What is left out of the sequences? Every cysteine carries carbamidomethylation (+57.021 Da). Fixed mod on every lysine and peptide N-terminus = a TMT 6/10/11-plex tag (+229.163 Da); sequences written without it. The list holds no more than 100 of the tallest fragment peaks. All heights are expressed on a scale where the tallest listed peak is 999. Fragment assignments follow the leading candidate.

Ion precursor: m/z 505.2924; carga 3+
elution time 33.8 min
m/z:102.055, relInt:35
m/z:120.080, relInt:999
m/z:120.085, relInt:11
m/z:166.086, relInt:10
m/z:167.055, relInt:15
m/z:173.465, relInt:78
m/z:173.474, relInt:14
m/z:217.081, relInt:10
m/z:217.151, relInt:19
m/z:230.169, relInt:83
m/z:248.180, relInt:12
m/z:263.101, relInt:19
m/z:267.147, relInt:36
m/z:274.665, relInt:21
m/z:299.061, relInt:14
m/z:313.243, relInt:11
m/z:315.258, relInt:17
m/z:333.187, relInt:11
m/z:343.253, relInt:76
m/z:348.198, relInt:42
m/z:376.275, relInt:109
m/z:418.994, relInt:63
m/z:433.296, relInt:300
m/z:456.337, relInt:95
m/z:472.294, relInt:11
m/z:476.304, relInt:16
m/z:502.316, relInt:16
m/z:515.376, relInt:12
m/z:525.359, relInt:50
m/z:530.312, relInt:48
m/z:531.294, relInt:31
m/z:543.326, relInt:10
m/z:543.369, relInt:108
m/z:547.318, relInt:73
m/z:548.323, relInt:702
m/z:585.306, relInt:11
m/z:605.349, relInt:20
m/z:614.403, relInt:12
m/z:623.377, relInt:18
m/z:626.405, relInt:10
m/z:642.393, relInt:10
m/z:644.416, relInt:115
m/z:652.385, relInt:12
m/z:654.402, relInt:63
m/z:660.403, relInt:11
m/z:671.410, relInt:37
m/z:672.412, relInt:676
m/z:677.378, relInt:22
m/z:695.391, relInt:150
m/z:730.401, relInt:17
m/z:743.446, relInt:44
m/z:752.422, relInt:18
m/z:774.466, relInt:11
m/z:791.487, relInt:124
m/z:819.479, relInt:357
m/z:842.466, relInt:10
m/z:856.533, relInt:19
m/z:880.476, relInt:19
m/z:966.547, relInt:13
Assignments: y1 (376.275), y2 (433.296), y2++ (217.151), y3 (548.323), y3++ (274.665), y4 (695.391), y4++ (348.198), y5 (842.466), b1 (343.253), b2 (456.337), b3 (543.369), b4 (672.412), b5 (819.479), b6 (966.547), y3-H2O (530.312), y3-NH3 (531.294), y4-H2O (677.378), b3-H2O (525.359), b4-H2O (654.402), a1 (315.258), a3 (515.376), a4 (644.416), a5 (791.487), int SE (217.081), int FD (263.101), immonium E (102.055), immonium F (120.080), whole tag (230.169)
Suggested sequence: LLSEFFDGK, near certain
Chemical formula: C66[13C]8H114N12[15N]2O19
Monoisotopic mass: 1512.8594 Da
Mass error: -2.6 ppm
Share of listed intensity explained: 86%
Cleavages seen: 8 of 8
Source protein: Ribosome-associated molecular chaperone SSB1 (SSB1, G0SCU5)
Protein positions: 353-361
Precursor neutral mass: 1512.855 Da
Residues the ladder does not order: none

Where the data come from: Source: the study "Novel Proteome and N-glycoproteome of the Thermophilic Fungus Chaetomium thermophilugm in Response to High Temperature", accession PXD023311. Organism of origin: Thermochaetoides thermophila. Experimental condition: strain: CGMCC 3.17990; material: mycelium; medium: CCM medium; time: 3 days growth; temperature: 30, 50 and 55 °C mixed in one TMT set; fraction: 9. The proteins were cleaved with trypsin. Mass spectrometer Q Exactive Plus, fragmentation HCD.